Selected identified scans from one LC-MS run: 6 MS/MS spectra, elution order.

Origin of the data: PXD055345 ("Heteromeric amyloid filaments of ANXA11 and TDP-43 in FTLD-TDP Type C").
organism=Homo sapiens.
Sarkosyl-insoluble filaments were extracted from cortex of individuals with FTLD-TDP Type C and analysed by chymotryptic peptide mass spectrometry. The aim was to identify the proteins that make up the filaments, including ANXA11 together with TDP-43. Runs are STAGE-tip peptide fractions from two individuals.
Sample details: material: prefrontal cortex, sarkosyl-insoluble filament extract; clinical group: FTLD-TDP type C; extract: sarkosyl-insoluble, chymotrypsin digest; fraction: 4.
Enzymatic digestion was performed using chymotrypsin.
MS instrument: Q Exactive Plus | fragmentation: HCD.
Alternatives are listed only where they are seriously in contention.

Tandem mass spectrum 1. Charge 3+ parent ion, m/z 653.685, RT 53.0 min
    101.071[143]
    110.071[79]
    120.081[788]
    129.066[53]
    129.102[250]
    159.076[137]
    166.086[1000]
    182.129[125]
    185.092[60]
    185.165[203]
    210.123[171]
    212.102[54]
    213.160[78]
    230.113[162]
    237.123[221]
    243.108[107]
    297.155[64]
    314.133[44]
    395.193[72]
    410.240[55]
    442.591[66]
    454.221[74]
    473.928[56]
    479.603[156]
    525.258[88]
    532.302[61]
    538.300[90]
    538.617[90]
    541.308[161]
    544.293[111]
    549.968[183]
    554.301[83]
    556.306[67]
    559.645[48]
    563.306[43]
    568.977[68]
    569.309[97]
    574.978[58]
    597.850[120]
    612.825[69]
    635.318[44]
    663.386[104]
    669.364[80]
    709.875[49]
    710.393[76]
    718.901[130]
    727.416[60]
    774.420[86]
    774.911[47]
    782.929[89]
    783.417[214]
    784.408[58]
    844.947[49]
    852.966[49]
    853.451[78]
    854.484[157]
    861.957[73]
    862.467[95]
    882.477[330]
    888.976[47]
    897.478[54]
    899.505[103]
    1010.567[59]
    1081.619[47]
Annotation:
101.071	imm. Q
120.081	imm. F
129.066	int. GA
159.076	int. TG
166.086	y1
185.165	a2
212.102	int. QT-H2O
213.160	b2
230.113	int. QT
237.123	y2
243.108	int. NQ
395.193	y4
532.302	b11-H2O++
541.308	b11++
597.850	b12++
669.364	b7
710.393	b14-NH3++
718.901	b14++
774.420	b15-NH3++
782.929	b15++
783.417	b8
852.966	b17-H2O++
853.451	b17-NH3++
854.484	a9
861.957	b17++
882.477	b9
888.976	b18-NH3++
897.478	b18++
1010.567	b10
Possible identities:
- VIGRGGENVKAINQQTGAF: 99%
Monoisotopic mass: 1958.0334 Da
Source protein: Far upstream element-binding protein 2 (KHSRP, Q92945)
Precursor neutral mass: 1958.033 Da

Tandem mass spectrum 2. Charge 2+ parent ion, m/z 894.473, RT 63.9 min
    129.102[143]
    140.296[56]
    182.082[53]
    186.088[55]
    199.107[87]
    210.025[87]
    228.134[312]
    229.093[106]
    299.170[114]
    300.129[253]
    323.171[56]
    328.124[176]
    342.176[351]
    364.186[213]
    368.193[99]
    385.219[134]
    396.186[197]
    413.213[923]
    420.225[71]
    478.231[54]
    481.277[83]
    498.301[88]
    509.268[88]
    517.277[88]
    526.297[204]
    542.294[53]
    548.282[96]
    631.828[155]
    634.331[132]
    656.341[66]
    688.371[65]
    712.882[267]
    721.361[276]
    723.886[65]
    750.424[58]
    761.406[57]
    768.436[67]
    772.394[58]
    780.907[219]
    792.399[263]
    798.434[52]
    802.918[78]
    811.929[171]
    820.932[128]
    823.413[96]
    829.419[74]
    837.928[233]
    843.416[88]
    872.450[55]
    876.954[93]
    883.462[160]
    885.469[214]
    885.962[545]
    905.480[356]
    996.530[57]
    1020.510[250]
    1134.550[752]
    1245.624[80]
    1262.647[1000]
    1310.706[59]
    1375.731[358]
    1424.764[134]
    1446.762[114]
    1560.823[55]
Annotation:
186.088	int. NA
199.107	int. PT
228.134	b2
229.093	int. NN
299.170	int. NAI
300.129	int. NNA
342.176	b3
364.186	y3
385.219	a4
396.186	b4-NH3
413.213	b4
478.231	y4
498.301	a5
509.268	b5-NH3
526.297	b5
631.828	y11++
634.331	y5
688.371	y12++
712.882	b13++
721.361	y6
723.886	y13++
750.424	b7-H2O
761.406	b14++
768.436	b7
772.394	y14-NH3++
780.907	y14++
792.399	y7
811.929	b15++
829.419	y15-NH3++
837.928	y15++
883.462	b8
885.469	parent-H2O++
885.962	parent-NH3++
905.480	y8
1020.510	y9
1134.550	y10
1245.624	y11-NH3
1262.647	y11
1310.706	b12
1375.731	y12
1424.764	b13
1446.762	y13
1560.823	y14
Possible identities:
- INNAIKNDLASRNPTF: 99%
Monoisotopic mass: 1786.9326 Da
Precursor neutral mass: 1786.931 Da

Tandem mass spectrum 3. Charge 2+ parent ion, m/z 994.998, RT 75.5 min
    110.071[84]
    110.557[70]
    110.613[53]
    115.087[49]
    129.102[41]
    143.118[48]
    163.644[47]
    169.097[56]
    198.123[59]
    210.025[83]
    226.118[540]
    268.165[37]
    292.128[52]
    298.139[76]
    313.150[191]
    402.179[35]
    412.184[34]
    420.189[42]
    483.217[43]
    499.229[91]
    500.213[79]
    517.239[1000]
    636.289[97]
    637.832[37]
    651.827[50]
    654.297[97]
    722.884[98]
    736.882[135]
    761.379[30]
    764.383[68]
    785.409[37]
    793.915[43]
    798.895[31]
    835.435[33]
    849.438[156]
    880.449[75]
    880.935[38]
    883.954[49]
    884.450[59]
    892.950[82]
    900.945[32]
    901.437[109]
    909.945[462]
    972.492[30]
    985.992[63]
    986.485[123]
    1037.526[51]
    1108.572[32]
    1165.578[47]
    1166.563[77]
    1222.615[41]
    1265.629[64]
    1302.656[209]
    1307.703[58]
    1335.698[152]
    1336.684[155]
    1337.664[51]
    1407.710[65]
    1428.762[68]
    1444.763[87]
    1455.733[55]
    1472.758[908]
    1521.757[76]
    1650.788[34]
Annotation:
110.071	imm. H
143.118	a2
169.097	int. PA
198.123	int. PQ-CO
226.118	int. PQ
268.165	b3
292.128	y2
298.139	int. PAE
313.150	int. PQS
402.179	y3-H2O
412.184	int. PAEN
420.189	y3
483.217	int. PAENA
499.229	y4-H2O
500.213	y4-NH3
517.239	y4
654.297	y5
736.882	b14++
761.379	y13++
785.409	b15++
849.438	b16++
883.954	b17-H2O++
884.450	b17-H2O++ isotope
892.950	b17++
900.945	y16-H2O++
901.437	y16-NH3++
909.945	y16++
985.992	parent-H2O++
986.485	parent-NH3++
1037.526	y8
1108.572	b11
1166.563	y9
1222.615	b12
1265.629	y10
1307.703	a13
1335.698	b13
1336.684	y11
1407.710	y12
1444.763	a14
1455.733	b14-NH3
1472.758	b14
1521.757	y13
1650.788	y14
Possible identities:
- GLPAENAAVERNLHPQSW: 99%
Monoisotopic mass: 1987.9864 Da
Source protein: Leucine--tRNA ligase, mitochondrial (LARS2, Q15031)
Precursor neutral mass: 1987.981 Da

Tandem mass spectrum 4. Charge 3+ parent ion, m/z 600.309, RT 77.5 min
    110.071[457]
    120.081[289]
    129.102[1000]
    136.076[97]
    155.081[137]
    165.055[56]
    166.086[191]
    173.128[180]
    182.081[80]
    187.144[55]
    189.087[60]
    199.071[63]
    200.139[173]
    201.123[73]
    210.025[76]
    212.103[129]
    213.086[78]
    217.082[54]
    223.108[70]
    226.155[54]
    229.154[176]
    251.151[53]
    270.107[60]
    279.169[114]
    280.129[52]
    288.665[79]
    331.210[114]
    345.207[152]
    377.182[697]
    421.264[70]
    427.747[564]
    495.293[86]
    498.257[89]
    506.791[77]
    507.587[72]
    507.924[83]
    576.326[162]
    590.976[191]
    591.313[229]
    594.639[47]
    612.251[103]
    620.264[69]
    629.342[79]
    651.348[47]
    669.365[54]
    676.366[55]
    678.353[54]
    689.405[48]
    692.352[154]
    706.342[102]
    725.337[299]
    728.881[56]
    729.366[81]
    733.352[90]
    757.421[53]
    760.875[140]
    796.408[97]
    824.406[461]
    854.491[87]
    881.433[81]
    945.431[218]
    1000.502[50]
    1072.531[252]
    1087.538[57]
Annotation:
110.071	imm. H
120.081	imm. F
166.086	y1
189.087	a2
199.071	b2-H2O
217.082	b2
270.107	b3-H2O
279.169	y2
427.747	y7++
576.326	int. PKNVH
594.639	parent-NH3+++
620.264	b6
629.342	y5
651.348	int. PDPKNV
689.405	int. PKNVHI
692.352	b13++
733.352	b7
757.421	y6
760.875	b14++
854.491	y7
881.433	b9-CH4SO
945.431	b9
Possible identities:
- DTAKGM(ox)LPDPKNVHIF: 99%
Monoisotopic mass: 1797.9084 Da
Source protein: ADP/ATP translocase 1 (SLC25A4, P12235)
Precursor neutral mass: 1797.905 Da

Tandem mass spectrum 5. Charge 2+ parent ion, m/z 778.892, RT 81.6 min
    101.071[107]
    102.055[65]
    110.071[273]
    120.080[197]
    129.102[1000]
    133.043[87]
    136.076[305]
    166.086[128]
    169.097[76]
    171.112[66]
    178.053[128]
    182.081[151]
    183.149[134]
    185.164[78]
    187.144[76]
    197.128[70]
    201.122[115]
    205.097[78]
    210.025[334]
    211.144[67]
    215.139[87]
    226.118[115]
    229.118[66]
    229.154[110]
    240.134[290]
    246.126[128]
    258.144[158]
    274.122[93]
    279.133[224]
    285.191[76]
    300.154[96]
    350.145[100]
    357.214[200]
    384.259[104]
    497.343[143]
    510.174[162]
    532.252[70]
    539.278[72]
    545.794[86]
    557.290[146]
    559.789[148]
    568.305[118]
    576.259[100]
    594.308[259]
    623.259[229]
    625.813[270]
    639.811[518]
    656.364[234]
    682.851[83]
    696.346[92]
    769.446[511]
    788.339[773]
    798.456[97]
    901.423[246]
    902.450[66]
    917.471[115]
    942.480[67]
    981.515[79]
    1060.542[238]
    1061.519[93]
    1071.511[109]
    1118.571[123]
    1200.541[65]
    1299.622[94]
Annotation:
102.055	imm. E
110.071	imm. H
120.080	imm. F
133.043	imm. C(cam)
166.086	y1
171.112	int. AV
183.149	int. IP-CO
201.122	int. EV-CO
211.144	int. IP
229.118	int. EV
240.134	b2-H2O
246.126	int. C(cam)I-CO
258.144	b2
274.122	int. C(cam)I
300.154	int. VEA
350.145	int. PDH
357.214	b3
510.174	int. PDHC(cam)
539.278	b5-H2O
557.290	b5
559.789	b10++
576.259	y4
623.259	int. PDHC(cam)I
639.811	b11++
656.364	b6
696.346	b12++
769.446	b7
788.339	y6
901.423	y7
981.515	b9
1071.511	y9
1118.571	b10
1299.622	y11
Possible identities:
- KEVEAVIPDHC(cam)IF: 99%
Monoisotopic mass: 1555.7705 Da
Source protein: Trifunctional enzyme subunit alpha, mitochondrial (HADHA, P40939)
Precursor neutral mass: 1555.769 Da

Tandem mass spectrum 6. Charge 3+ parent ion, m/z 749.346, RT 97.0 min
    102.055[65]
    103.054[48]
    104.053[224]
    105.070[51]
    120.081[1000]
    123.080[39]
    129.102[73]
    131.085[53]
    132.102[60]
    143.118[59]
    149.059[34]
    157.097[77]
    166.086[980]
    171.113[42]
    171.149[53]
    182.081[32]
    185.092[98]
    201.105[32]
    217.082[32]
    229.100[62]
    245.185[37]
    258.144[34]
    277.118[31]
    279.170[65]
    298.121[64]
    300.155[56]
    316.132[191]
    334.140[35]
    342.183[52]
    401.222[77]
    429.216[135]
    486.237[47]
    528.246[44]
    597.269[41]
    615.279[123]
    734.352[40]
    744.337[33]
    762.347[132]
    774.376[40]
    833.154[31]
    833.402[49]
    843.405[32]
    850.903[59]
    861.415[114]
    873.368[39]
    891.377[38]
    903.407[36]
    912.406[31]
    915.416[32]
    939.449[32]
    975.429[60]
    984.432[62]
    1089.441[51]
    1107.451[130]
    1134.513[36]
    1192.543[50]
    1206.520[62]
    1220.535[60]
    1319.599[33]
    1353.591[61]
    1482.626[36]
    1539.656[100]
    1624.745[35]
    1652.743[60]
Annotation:
102.055	imm. E
104.053	imm. M
120.081	imm. F
143.118	int. LG-CO
157.097	a2
166.086	y1
171.113	int. LG
185.092	b2
201.105	int. PM-CO
217.082	int. SE
229.100	int. PM
258.144	int. SGI
277.118	int. EF
279.170	y2
298.121	b3-H2O
300.155	int. LGE
316.132	b3
334.140	int. GEF
342.183	int. PML
401.222	a4
429.216	b4
486.237	b5
528.246	int. PMLGE
597.269	b6-H2O
615.279	b6
734.352	a7
744.337	b7-H2O
762.347	b7
843.405	b8-H2O
861.415	b8
903.407	b17-H2O++
912.406	b17++
939.449	y9
975.429	b19-H2O++
984.432	b19++
Possible identities:
- SPMLGEFVSETESRGSESGIF: 99%
Monoisotopic mass: 2245.0209 Da
Source protein: Fibrinogen alpha chain (FGA, P02671)
Precursor neutral mass: 2245.016 Da